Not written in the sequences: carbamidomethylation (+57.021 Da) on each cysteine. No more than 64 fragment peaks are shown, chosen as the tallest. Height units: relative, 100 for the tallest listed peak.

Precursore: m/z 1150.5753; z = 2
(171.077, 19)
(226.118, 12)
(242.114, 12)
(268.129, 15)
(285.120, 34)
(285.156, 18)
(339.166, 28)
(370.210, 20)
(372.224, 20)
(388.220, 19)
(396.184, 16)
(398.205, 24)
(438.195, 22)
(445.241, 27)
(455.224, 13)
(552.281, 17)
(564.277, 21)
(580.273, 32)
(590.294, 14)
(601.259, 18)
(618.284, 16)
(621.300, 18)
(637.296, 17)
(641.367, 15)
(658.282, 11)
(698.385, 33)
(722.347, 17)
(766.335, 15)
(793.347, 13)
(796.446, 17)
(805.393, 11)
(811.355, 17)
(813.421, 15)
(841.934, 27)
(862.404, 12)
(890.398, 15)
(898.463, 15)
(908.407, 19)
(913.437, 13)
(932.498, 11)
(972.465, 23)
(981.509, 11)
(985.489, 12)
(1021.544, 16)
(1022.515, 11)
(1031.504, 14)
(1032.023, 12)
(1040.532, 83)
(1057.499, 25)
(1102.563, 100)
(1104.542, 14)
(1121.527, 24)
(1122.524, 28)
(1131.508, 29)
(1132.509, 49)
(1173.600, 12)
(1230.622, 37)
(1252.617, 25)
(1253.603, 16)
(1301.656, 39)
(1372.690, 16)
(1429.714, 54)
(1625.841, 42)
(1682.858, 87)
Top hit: GYP(ox)GNIGPVGAAGAP(ox)GPHGPVGP(ox)AGK (prob. 0.70)
Marked peaks:
y4	388.220
y5	445.241
y7	641.367
y8	698.385
y10	932.498
y12	1102.563
y13	1173.600
y14	1230.622
y15	1301.656
y16	1372.690
y17	1429.714
y19	1625.841
y19²⁺	813.421
y20	1682.858
y20²⁺	841.934
y24²⁺	1040.532
b6	618.284
y4-H2O	370.210
y24-NH3²⁺	1032.023
b6-NH3	601.259
b7-NH3	658.282
a6	590.294
internal P(ox)G	171.077
internal GAP(ox)	242.114
internal P(ox)GP	268.129
internal P(ox)GN	285.120
internal GNI	285.156
internal AP(ox)GP	339.166
internal P(ox)GNI	398.205
internal P(ox)GNIG	455.224
internal P(ox)GNIGP	552.281

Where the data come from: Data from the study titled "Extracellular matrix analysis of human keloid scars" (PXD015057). Biological source: Homo sapiens. The sample: material: dermis (de-epithelialized skin); extract: 4 M guanidine hydrochloride (integral ECM fraction). Proteins were proteolysed with trypsin. What were the spectra measured on? Q Exactive.